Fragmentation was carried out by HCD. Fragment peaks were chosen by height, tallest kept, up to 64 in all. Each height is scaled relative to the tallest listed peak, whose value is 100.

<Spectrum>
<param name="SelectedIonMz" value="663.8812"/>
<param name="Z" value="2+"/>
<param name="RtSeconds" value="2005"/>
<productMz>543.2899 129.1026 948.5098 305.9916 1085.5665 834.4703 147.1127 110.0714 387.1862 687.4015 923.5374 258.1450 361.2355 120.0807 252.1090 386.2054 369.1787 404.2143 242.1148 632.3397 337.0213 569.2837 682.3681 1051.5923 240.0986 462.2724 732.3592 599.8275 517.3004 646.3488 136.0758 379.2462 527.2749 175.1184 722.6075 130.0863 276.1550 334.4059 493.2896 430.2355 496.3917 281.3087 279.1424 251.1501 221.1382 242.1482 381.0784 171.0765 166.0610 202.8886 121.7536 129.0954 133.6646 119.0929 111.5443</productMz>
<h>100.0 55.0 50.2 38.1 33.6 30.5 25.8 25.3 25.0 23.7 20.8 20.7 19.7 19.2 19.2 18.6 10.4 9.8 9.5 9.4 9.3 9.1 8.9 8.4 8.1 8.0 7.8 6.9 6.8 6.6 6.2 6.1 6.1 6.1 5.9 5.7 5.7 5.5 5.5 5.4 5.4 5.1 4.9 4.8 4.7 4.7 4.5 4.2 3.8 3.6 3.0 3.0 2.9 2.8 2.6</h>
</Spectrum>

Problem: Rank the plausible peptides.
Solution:
1. KIHNFGLIQEK (almost certain, 99%)

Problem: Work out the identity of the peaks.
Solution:
Imm-H	110.0714
Imm-F	120.0807
y1-18	129.1026
y1-17	130.0863
y1	147.1127
internal IQ	242.1482
internal IH	251.1501
internal HN	252.1090
y2-18	258.1450
y2	276.1550
b3-18	361.2355
b3	379.2462
y3-18	386.2054
y3-17	387.1862
y3	404.2143
b8^2+	462.2724
b4	493.2896
y4	517.3004
y9^2+	543.2899
y10^2+	599.8275
y6	687.4015
y7	834.4703
b8	923.5374
y8	948.5098
b9	1051.5923
y9	1085.5665